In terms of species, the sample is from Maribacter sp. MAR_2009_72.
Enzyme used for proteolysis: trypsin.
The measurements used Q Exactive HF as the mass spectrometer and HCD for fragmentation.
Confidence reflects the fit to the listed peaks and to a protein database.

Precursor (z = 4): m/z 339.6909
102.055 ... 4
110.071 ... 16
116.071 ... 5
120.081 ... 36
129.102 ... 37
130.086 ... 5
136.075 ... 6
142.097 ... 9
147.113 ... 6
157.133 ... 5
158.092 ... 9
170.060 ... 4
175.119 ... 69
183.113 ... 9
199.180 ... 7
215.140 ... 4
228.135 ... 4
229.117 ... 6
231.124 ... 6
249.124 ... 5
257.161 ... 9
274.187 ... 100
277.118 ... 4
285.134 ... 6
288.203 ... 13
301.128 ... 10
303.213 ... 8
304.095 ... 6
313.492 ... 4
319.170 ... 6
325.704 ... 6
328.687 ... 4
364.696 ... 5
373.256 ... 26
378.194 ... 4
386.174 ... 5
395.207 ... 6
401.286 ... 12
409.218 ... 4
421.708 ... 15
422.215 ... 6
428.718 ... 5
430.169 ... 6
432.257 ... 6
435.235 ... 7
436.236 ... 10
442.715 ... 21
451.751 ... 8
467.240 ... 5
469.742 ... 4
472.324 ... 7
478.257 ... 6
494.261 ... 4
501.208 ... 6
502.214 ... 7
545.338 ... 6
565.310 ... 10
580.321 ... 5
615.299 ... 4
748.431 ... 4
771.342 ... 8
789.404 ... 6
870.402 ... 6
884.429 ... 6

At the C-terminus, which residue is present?
Arginine, written R.

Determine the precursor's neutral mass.
1354.734 Da, from (m/z − 1.00728) × 4.

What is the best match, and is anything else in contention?
INDKHFEVVVR
Probability: 99%

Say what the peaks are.
m/z 102.055: imm(E)
m/z 110.071: imm(H)
m/z 120.081: imm(F)
m/z 158.092: y1-NH3
m/z 175.119: y1
m/z 228.135: b2
m/z 229.117: int. EV
m/z 249.124: int. FE-CO
m/z 257.161: y2-NH3
m/z 274.187: y2
m/z 277.118: int. FE
m/z 285.134: int. HF
m/z 373.256: y3
m/z 378.194: b6^2
m/z 442.715: b7^2
m/z 472.324: y4
m/z 748.431: y6
m/z 884.429: b7

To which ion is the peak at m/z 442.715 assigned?
m/z 442.715 is identified as b7^2, representing the first 7 residues (INDKHFE), charge 2+.